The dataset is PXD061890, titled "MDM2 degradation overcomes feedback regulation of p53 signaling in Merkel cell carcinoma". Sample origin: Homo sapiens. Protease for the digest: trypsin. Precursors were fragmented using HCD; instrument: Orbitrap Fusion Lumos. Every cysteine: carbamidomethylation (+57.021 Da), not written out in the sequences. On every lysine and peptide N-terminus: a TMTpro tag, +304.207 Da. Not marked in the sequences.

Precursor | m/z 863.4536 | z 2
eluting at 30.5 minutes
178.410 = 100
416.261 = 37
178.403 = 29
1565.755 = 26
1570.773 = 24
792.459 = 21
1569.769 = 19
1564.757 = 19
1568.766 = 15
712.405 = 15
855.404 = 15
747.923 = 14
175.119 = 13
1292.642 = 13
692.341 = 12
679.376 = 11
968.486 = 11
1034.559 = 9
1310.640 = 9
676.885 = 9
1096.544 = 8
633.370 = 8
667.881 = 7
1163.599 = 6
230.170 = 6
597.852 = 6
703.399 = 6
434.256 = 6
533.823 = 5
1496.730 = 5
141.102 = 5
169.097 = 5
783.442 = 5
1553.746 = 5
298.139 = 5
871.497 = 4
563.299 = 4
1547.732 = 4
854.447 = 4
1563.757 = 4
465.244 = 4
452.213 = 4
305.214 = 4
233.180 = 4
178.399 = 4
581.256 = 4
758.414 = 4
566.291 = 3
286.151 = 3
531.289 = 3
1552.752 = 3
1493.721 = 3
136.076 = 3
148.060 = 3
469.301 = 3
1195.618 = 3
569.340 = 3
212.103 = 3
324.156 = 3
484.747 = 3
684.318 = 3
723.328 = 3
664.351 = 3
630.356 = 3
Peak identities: 175.119 = y1 +R | 416.261 = y3 +LQ | 531.289 = y4 +D | 630.356 = y5 +V | 758.414 = y6 +Q | 871.497 = y7 +L | 1034.559 = y8 +Y | 1163.599 = y9 +E | 1292.642 = y10 +E | 434.256 = b1 +E | 563.299 = b2 +E | 692.341 = b3 +E | 855.404 = b4 +Y | 968.486 = b5 +L | 1096.544 = b6 +Q | 1195.618 = b7 +V | 1310.640 = b8 +D | 286.151 = y2-17 | 664.351 = a3 | 854.447 = parent-18^2+ | 136.076 = imm Y | 305.214 = whole tag
Putative peptide: EEEYLQVDLQR, secure
Modifications: only the fixed ones
Formula: C69[13C]7H121N17[15N]2O26
Theoretical neutral mass: 1724.8906 Da
Error: +1.2 ppm
Cleavages seen: 9 of 10
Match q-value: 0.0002
Neutral mass: 1724.893 Da
Residues whose order the peaks leave open: L9-Q10